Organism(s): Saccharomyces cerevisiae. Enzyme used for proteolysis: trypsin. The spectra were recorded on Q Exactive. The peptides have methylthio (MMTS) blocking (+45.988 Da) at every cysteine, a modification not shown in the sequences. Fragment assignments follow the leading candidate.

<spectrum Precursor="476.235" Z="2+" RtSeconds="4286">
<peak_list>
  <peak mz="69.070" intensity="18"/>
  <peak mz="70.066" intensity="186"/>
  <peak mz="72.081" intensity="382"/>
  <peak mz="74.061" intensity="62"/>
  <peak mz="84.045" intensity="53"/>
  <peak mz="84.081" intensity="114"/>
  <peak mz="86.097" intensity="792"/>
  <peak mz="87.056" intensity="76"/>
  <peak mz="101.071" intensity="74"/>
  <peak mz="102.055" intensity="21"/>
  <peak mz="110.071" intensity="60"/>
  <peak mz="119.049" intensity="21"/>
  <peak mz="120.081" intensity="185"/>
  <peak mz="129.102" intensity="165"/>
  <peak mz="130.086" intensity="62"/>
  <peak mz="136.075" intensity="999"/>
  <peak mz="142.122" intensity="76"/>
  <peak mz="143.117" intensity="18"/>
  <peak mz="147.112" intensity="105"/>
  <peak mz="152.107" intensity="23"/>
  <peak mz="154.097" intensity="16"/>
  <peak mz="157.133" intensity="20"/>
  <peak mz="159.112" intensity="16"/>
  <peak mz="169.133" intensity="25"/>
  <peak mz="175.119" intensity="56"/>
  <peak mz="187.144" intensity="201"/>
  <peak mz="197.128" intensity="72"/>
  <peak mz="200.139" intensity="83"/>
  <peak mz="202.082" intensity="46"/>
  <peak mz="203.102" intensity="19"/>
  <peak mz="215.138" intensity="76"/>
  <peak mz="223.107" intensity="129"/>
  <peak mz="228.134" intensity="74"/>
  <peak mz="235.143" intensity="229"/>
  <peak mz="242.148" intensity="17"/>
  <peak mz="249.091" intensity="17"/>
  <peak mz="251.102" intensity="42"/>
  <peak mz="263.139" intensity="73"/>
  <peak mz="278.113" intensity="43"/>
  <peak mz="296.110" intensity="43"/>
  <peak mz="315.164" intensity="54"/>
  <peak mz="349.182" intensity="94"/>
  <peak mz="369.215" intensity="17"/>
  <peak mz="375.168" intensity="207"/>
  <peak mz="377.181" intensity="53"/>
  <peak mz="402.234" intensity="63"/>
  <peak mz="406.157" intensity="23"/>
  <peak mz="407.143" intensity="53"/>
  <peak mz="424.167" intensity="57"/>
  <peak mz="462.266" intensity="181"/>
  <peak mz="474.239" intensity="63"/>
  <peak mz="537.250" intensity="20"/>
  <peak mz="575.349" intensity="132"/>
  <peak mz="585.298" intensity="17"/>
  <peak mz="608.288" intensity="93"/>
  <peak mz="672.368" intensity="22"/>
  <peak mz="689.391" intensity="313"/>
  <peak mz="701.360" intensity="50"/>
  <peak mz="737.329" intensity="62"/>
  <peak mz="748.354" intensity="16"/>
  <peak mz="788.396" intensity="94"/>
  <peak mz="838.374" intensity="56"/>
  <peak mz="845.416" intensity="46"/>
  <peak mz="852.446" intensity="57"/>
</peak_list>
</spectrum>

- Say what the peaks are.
  immonium T = 74.061, immonium E-H2O = 84.045, immonium K-NH3 = 84.081, immonium L/I = 86.097, immonium Q = 101.071, immonium E = 102.055, y1-H2O = 129.102, y1-NH3 = 130.086, y1 = 147.112, a2 = 187.144, b2-H2O = 197.128, b2 = 215.138, y2 = 296.110, y3-H2O = 406.157, y3-NH3 = 407.143, y3 = 424.167, y4 = 537.250, y5 = 608.288, y6 = 737.329, y7 = 838.374

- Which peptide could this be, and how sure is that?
  LTEAIQCK - 99%
Probable co-eluting peptide: VYNIISSR (2+, m/z 476.27): y1 = 175.119, b2 = 263.139, y3 = 349.182, b3 = 377.181, y4 = 462.266, y5 = 575.349, y6 = 689.391